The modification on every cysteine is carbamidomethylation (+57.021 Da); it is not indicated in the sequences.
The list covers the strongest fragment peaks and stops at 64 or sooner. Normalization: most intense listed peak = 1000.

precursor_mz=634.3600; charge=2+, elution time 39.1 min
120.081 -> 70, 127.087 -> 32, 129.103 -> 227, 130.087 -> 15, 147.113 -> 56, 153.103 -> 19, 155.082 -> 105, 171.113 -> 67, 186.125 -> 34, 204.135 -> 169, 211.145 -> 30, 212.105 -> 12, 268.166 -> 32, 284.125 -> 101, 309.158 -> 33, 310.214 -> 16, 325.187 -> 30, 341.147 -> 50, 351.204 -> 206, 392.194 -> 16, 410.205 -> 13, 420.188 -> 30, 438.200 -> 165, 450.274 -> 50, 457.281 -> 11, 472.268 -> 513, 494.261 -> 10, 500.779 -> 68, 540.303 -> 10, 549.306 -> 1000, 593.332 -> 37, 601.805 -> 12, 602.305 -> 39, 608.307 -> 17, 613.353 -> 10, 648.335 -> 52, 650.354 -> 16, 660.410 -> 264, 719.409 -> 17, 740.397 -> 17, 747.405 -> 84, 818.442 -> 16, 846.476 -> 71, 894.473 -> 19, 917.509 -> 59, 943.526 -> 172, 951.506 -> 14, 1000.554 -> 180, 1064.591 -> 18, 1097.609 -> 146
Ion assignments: 147.113 = y1 +K | 204.135 = y2 +G | 351.204 = y3 +F | 450.274 = y4 +V | 660.410 = y6 +PL | 846.476 = y8 +GE | 943.526 = y9 +P | 472.268 = y9++ | 1000.554 = y10 +G | 500.779 = y10++ | 1097.609 = y11 +P | 549.306 = y11++ | 171.113 = b1 +(ac)-K | 268.166 = b2 +P | 325.187 = b3 +G | 608.307 = b6 +PGE | 818.442 = b8 +PL | 917.509 = b9 +V | 1064.591 = b10 +F | 129.103 = y1-H2O | 130.087 = y1-NH3 | 186.125 = y2-H2O | 540.303 = y11-H2O++ | 127.087 = PG-CO internal | 155.082 = PG internal | 211.145 = PL internal | 212.105 = GPG internal | 284.125 = PGE internal | 309.158 = PGPG internal | 310.214 = PLV internal | 341.147 = GPGE internal | 438.200 = PGPGE internal | 457.281 = PLVF internal | 494.261 = PGEPL internal | 593.332 = PGEPLV internal | 120.081 = imm. F
Possible peptides: {"(ac)-KPGPGEPLVFGK": "almost certain"}
Monoisotopic mass: 1266.6972 Da; Precursor mass error: +6.5 ppm; Share of listed intensity explained: 92%; Bond coverage: 9 of 11; Measured neutral mass: 1266.705 Da

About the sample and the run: Sample organism: Homo sapiens. The proteins underwent trypsin digestion. The fragmentation method was HCD.